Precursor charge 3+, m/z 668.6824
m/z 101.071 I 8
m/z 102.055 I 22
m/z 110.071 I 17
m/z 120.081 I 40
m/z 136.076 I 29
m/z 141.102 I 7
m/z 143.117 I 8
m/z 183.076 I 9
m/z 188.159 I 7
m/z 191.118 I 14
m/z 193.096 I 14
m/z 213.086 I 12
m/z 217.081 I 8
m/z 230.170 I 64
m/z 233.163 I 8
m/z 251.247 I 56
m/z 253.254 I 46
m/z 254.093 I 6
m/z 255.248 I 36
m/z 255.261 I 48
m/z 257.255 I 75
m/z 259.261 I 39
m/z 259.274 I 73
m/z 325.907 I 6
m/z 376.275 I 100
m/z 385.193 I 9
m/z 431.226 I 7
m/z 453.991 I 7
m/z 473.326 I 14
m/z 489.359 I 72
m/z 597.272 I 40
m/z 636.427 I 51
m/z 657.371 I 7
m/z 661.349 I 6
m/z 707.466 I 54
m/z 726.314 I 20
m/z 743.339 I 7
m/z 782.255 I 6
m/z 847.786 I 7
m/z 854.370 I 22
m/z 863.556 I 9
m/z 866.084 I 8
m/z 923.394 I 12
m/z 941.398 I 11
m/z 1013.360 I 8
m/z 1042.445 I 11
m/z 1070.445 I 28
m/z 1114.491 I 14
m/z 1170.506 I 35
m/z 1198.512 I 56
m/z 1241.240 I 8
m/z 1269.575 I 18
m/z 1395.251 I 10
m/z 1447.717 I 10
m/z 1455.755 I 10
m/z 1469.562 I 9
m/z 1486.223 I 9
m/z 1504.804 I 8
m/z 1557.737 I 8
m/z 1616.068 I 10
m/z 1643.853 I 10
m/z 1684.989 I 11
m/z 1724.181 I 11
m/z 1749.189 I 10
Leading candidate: NNRPDEQSEAGVAFLK[+229.1629]
Match confidence: firm
Calculated mass: 2003.0275 Da; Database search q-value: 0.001; Protein match: OTU domain-containing protein (MGAL_10B059313, A0A8B6EVV0); Species: Mytilus galloprovincialis; Precursor neutral mass: 2003.025 Da
Interpreted peaks: 101.071 (Q immonium); 102.055 (E immonium); 120.081 (F immonium); 230.170 (intact tag); 376.275 (y1); 385.193 (b3); 489.359 (y2); 597.272 (b5); 636.427 (y3); 707.466 (y4); 726.314 (b6); 854.370 (b7); 863.556 (y6); 923.394 (b8-H2O); 941.398 (b8); 1042.445 (a9); 1070.445 (b9); 1170.506 (a11); 1198.512 (b11)

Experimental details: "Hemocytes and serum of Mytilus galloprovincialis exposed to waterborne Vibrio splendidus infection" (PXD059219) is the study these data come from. Sample from Mytilus galloprovincialis. Experimental condition: run type: fraction series; material: hemocytes; tmt mix: 5 control and 5 Vibrio splendidus infected pools; fraction: high pH fraction 3. Proteins were cut into peptides with trypsin. Run on LTQ Orbitrap Elite.